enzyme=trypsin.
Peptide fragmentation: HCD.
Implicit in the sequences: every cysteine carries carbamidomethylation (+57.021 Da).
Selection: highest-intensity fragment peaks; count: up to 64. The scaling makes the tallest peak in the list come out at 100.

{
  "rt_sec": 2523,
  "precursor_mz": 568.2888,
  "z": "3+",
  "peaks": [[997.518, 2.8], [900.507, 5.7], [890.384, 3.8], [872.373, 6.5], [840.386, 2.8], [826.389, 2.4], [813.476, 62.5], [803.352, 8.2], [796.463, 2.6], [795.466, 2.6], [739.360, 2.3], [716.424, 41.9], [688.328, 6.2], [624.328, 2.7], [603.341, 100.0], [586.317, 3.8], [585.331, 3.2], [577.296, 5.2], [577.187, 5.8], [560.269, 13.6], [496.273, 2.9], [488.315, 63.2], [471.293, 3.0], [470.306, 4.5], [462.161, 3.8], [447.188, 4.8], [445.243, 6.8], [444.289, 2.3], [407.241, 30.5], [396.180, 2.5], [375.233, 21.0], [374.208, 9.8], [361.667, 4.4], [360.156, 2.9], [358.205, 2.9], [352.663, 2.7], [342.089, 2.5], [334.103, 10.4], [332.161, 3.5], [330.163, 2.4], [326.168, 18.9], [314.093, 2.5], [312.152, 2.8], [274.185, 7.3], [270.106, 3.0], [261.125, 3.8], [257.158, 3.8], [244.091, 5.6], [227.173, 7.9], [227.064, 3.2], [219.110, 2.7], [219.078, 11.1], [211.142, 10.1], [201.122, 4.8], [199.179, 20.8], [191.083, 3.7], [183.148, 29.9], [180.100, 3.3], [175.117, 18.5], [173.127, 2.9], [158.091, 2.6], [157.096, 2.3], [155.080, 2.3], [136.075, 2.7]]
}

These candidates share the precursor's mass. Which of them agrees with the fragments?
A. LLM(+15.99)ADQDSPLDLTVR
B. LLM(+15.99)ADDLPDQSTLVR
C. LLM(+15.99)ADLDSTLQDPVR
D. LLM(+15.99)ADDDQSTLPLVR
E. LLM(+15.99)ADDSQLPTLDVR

It is A, LLM(+15.99)ADQDSPLDLTVR. Count the b and y ions that match: 16 for A, 7 for B, 6 for C, 6 for D and 10 for E.

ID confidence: secure
Annotated peaks: 158.091: y1-NH3, 173.127: int(TV-CO), 175.117: y1, 183.148: int(PL-CO), 191.083: int(M(+15.99)A-CO), 199.179: a2, 201.122: int(TV), 211.142: int(PL), 219.078: int(M(+15.99)A), 227.173: b2, 244.091: int(DQ), 257.158: y2-NH3, 261.125: int(LM(+15.99)), 274.185: y2, 312.152: int(DLT-H2O), 326.168: int(PLD), 330.163: int(DLT), 332.161: int(LM(+15.99)A), 334.103: int(M(+15.99)AD), 358.205: y3-NH3, 374.208: b3, 375.233: y3, 407.241: y7^2+, 445.243: b4, 447.188: int(LM(+15.99)AD), 462.161: int(M(+15.99)ADQ), 470.306: y4-H2O, 471.293: y4-NH3, 488.315: y4, 496.273: b5-CH4SO, 560.269: b5, 585.331: y5-H2O, 586.317: y5-NH3, 603.341: y5, 624.328: b6-CH4SO, 688.328: b6, 716.424: y6, 739.360: b7-CH4SO, 795.466: y7-H2O, 796.463: y7-H2O iso1, 803.352: b7, 813.476: y7, 826.389: b8-CH4SO, 872.373: b8-H2O, 890.384: b8, 900.507: y8, 997.518: y9-H2O